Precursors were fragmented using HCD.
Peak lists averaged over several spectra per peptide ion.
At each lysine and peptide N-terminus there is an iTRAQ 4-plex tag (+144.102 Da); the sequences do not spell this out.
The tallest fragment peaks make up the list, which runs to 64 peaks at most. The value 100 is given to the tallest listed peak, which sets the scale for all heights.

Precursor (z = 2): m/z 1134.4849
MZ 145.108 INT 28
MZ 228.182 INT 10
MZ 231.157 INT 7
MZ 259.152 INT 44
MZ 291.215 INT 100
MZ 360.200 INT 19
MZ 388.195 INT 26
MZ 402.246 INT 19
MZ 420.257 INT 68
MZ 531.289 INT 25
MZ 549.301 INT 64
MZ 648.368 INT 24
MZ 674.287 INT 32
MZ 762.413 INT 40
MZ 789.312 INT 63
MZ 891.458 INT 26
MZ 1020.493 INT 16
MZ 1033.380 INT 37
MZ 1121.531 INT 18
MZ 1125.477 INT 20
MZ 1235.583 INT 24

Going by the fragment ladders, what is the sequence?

Precursor: m/z 1134.4849; charge: 2+; neutral mass: 2266.955 Da.

y series, read from the C-terminus, beginning at water plus a proton (19.018):
y1 291.215: +272.197 = K(+144.10)
y2 420.257: +129.042 = E
y3 549.301: +129.044 = E
y4 648.368: +99.067 = V
y5 762.413: +114.045 = N
y6 891.458: +129.045 = E
y7 1020.493: +129.035 = E
y8 1121.531: +101.038 = T
y9 1235.583: +114.052 = N
Last y -> MH+ (whole peptide): 1032.38 = a gap, left open

b series | from N-terminus | start H+ (1.007):
b1 259.152: +258.145 = N with the terminal +144.10
b2 388.195: +129.043 = E
b 674.287: +286.092 = a gap, left open
b 789.312: +115.025 = D
b 1033.380: +244.068 = a gap that fits D + E (order open)

Combined: NE{286.092}D{244.068}NTEENVEEK. These steps give only the mass of each gap.

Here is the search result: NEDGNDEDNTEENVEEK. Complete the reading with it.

- DGN: calculated 286.091, observed 286.092
- ED: calculated 244.070, observed 244.068
The peptide's calculated mass is 2266.955 Da.

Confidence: 99%
Annotated peaks: 291.22 y1, 420.26 y2, 549.30 y3, 789.31 b6, 259.15 b1, 762.41 y5, 1033.38 b8, 674.29 b5, 145.11 cleaved tag, 388.20 b2, 891.46 y6, 531.29 y3-H2O, 648.37 y4, 1235.58 y9, 1125.48 parent-H2O^2+, 402.25 y2-H2O, 360.20 a2, 1121.53 y8, 1020.49 y7, 231.16 a1